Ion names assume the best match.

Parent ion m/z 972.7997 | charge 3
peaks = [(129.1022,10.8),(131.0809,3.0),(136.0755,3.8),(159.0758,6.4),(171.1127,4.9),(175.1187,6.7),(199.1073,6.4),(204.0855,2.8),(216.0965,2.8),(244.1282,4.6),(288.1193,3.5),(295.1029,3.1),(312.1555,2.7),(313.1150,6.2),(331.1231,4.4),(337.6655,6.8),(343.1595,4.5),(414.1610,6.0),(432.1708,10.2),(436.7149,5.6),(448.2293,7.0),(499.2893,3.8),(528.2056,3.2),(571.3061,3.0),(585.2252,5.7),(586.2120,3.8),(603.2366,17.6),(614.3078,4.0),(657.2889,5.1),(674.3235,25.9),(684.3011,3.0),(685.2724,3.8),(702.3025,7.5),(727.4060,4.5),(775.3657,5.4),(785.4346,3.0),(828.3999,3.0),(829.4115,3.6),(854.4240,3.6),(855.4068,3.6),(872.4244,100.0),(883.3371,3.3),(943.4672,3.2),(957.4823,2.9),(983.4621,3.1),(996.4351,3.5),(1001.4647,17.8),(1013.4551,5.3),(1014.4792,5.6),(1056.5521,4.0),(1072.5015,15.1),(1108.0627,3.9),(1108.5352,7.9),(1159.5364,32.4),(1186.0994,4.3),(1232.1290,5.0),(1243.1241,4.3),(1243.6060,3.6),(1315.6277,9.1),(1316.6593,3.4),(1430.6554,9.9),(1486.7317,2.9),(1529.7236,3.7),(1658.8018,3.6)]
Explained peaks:
175.1187: y1
448.2293: y3
674.3235: y5
337.6655: y5 2+
775.3657: y6
872.4244: y7
436.7149: y7 2+
1001.4647: y8
1072.5015: y9
1159.5364: y10
1315.6277: y12
1430.6554: y13
1529.7236: y14
829.4115: y15 2+
943.4672: y17 2+
1186.0994: y22 2+
1243.1241: y23 2+
331.1231: b3
432.1708: b4
603.2366: b6
702.3025: b7
1486.7317: b14
1658.8018: b16
657.2889: y5-NH3
854.4240: y7-H2O
855.4068: y7-NH3
983.4621: y8-H2O
313.1150: b3-H2O
414.1610: b4-H2O
528.2056: b5-H2O
585.2252: b6-H2O
586.2120: b6-NH3
684.3011: b7-H2O
685.2724: b7-NH3
1013.4551: b10-H2O
1014.4792: b20-NH3 2+
131.0809: int(SA-CO)
159.0758: int(SA)
171.1127: int(PT-CO)
199.1073: int(PT)
216.0965: int(NT)
244.1282: int(DK)
288.1193: int(SAE)
Plausible peptides: {"[Formyl]-TSNTNGVDTILDKVDGVSAEPTPESWR": "strong"}
Elemental formula: C123H194N34O48 | Calculated mass: 2915.3785 Da | Share of listed intensity explained: 82% | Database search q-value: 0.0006 | Precursor neutral mass: 2915.377 Da | Order not shown by the fragments: T1-N3, D8-I10, L11-D12, P23-E24, S25-W26

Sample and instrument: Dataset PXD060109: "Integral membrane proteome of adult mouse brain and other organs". The sample was sourced from Mus musculus. Conditions of this sample: genotype: wild type; material: kidney; extract: integral membrane fraction (carbonate-extracted); time: adult. Enzyme used for proteolysis: trypsin.